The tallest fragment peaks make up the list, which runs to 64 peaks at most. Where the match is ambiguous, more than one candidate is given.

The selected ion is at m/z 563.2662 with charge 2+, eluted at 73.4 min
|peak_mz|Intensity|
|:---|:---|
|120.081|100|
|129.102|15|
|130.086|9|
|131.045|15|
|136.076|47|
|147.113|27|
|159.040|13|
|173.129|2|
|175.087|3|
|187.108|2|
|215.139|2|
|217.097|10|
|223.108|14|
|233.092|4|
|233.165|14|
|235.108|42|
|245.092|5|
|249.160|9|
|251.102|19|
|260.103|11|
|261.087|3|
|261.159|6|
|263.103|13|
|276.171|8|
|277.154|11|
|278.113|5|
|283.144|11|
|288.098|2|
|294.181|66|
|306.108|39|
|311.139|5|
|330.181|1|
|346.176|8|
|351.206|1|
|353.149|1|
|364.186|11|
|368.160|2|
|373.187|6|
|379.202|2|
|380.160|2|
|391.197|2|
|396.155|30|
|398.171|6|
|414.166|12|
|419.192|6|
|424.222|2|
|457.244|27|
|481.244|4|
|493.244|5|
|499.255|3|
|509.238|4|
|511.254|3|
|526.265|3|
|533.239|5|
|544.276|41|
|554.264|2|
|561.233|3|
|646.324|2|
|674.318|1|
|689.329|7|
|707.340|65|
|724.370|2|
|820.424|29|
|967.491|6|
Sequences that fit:
1) [+43.0058]-DFLYSYFK, probability 99%
Calculated mass: 1124.5179 Da; Intensity explained: 83%; Bond coverage: 7 of 7; Organism: Homo sapiens; Observed mass: 1124.518 Da; Residues the ladder does not order: none
Peak annotations: immonium F at 120.081 | y(2) at 294.181 | y(5) at 707.340 | immonium Y at 136.076 | y(4) at 544.276 | b(2) at 306.108 | int(YSY-H2O) at 396.155 | y(6) at 820.424 | y(1) at 147.113 | y(3) at 457.244 | int(YS) at 251.102 | y(1)-H2O at 129.102 | a(1) at 131.045 | int(YS-CO) at 223.108 | int(FL-CO) at 233.165 | b(1) at 159.040 | int(YSY) at 414.166 | int(YF-CO) at 283.144 | y(2)-NH3 at 277.154 | int(LYS) at 364.186 | y(1)-NH3 at 130.086 | int(LYS-H2O) at 346.176 | y(2)-H2O at 276.171 | y(5)-H2O at 689.329 | y(7) at 967.491 | int(SYF) at 398.171 | b(3) at 419.192 | int(FL) at 261.159 | int(YF) at 311.139 | a(2) at 278.113 | int(YS-H2O) at 233.092 | int(YSYF) at 561.233 | y(4)-H2O at 526.265 | int(FLYS) at 511.254 | int(SYF-H2O) at 380.160 | b(2)-H2O at 288.098 | a(3) at 391.197 | int(FLY) at 424.222 | precursor-H2O++ at 554.264

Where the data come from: The origin of the sample is Homo sapiens. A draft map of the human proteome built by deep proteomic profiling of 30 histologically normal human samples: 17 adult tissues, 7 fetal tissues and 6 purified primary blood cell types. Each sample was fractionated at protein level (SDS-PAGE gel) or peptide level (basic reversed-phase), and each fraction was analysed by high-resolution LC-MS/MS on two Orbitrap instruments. Sample conditions: clinical group: histologically normal; time: adult; material: monocytes; extract: basic reversed-phase peptide fractionation; method: basic reversed-phase fractionation, LTQ Orbitrap Elite; fraction: 16. For digestion, trypsin was used. Precursors were fragmented using HCD.